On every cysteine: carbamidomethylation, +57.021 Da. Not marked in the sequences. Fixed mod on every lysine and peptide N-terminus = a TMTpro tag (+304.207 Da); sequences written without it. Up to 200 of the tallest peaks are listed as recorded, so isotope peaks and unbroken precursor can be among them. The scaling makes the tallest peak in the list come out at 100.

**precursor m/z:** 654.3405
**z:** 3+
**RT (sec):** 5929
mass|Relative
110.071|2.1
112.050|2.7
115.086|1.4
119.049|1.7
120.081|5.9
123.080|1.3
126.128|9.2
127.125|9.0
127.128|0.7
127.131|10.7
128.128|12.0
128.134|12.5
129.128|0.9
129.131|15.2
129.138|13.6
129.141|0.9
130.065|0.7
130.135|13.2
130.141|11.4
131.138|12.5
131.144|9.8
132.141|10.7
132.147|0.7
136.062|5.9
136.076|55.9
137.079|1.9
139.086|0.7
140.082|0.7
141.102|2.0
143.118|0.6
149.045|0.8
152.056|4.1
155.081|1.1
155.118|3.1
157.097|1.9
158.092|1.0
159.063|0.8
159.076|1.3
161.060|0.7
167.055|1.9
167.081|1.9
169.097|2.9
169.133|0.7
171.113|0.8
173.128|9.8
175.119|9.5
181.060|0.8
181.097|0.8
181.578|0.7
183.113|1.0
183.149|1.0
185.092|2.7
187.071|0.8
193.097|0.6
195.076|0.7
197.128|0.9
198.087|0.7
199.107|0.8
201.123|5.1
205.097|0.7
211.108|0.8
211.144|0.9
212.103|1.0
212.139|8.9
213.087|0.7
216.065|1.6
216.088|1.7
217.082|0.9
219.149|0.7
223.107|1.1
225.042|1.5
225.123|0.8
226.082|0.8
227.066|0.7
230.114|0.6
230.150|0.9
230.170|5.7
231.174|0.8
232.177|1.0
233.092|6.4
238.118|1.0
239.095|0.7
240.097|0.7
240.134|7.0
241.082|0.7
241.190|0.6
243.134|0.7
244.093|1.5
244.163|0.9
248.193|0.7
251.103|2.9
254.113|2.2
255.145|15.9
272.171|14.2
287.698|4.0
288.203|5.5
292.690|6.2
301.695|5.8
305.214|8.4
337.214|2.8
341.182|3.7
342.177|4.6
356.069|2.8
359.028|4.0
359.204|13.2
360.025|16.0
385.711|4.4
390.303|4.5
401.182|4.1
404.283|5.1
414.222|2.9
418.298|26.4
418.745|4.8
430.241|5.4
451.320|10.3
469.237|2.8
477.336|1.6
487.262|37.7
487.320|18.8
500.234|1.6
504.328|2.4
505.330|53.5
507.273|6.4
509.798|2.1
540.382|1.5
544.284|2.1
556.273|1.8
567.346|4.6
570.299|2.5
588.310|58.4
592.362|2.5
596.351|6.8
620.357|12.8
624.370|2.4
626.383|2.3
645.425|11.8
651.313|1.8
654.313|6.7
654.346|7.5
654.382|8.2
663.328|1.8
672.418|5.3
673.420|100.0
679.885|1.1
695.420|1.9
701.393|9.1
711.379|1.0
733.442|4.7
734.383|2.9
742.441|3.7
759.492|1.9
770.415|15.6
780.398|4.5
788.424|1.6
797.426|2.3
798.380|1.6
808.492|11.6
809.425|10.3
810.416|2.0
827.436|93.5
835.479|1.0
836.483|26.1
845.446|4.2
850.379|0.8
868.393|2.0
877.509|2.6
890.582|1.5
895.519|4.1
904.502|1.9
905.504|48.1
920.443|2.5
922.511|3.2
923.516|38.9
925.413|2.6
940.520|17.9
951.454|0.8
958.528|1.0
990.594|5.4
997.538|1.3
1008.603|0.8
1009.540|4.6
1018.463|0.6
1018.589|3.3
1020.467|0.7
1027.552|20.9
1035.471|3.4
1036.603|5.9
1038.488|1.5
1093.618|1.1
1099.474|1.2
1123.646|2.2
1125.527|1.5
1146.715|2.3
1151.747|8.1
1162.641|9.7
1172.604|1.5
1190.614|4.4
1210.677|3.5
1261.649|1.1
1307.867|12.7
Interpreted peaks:
| m/z | ion |
|---|---|
| 175.12 | y(1)+ |
| 272.17 | y(2)+ |
| 359.20 | y(3)+ |
| 430.24 | y(4)+ |
| 487.26 | y(5)+ |
| 588.31 | y(6)+ |
| 701.39 | y(7)+ |
| 868.39 | y(8)+ |
| 925.41 | y(9)+ |
| 1038.49 | y(10)+ |
| 1125.53 | y(11)+ |
| 418.30 | b(1)+ |
| 505.33 | b(2)+ |
| 673.42 | b(4)+ |
| 836.48 | b(5)+ |
| 923.52 | b(6)+ |
| 1036.60 | b(7)+ |
| 1093.62 | b(8)+ |
| 158.09 | y(1)-NH3+ |
| 255.15 | y(2)-NH3+ |
| 342.18 | y(3)-NH3+ |
| 570.30 | y(6)-H2O+ |
| 770.42 | y(8)-H3PO4+ |
| 850.38 | y(8)-H2O+ |
| 385.71 | y(8)-H3PO4++ |
| 827.44 | y(9)-H3PO4+ |
| 414.22 | y(9)-H3PO4++ |
| 940.52 | y(10)-H3PO4+ |
| 1027.55 | y(11)-H3PO4+ |
| 1190.61 | y(12)-H3PO4+ |
| 1261.65 | y(13)-H3PO4+ |
| 487.32 | b(2)-H2O+ |
| 905.50 | b(6)-H2O+ |
| 1018.59 | b(7)-H2O+ |
| 1162.64 | b(9)-H3PO4+ |
| 390.30 | a(1)+ |
| 477.34 | a(2)+ |
| 645.43 | a(4)+ |
| 808.49 | a(5)+ |
| 895.52 | a(6)+ |
| 1008.60 | a(7)+ |
| 141.10 | int. PA-CO |
| 143.12 | int. LG-CO |
| 157.10 | int. SP-CO |
| 159.08 | int. TG |
| 167.08 | int. SP-H2O |
| 169.10 | int. PA |
| 171.11 | int. LG |
| 173.13 | int. SL-CO |
| 183.11 | int. SL-H2O |
| 185.09 | int. SP |
| 201.12 | int. SL |
| 212.10 | int. TGA-H2O |
| 223.11 | int. YS-CO |
| 230.11 | int. TGA |
| 233.09 | int. YS-H2O |
| 251.10 | int. YS |
| 136.08 | imm. Y |
| 305.21 | whole tag |
| 126.13 | tag reporter |
| 127.13 | tag reporter |
| 127.13 | tag reporter |
| 127.13 | tag reporter |
| 128.13 | tag reporter |
| 128.13 | tag reporter |
| 129.13 | tag reporter |
| 129.13 | tag reporter |
| 129.14 | tag reporter |
| 129.14 | tag reporter |
| 130.14 | tag reporter |
| 130.14 | tag reporter |
| 131.14 | tag reporter |
| 131.14 | tag reporter |
| 132.14 | tag reporter |
| 132.15 | tag reporter |
| 137.08 | imm. Y iso1 |
Matches:
* LSPAYSLGS(ph)LTGASPR: secure
Formula: C77[13C]7H139N20[15N]2O29P | Mass error: +0.3 ppm | Explained intensity: 73% | Bond coverage: 14 of 15 | Protein match: Pleckstrin homology-like domain family B member 1 (Phldb1, Q6PDH0) | Position in protein: 540-555 | Taxon: Mus musculus | Measured neutral mass: 1960.000 Da

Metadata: The sample derives from Mus musculus. Recorded for this sample: material: chondrocytes; extract: phosphopeptide enriched (Fe-NTA); fraction: 06. Digest: trypsin. Instrument for these spectra: Orbitrap Fusion Lumos.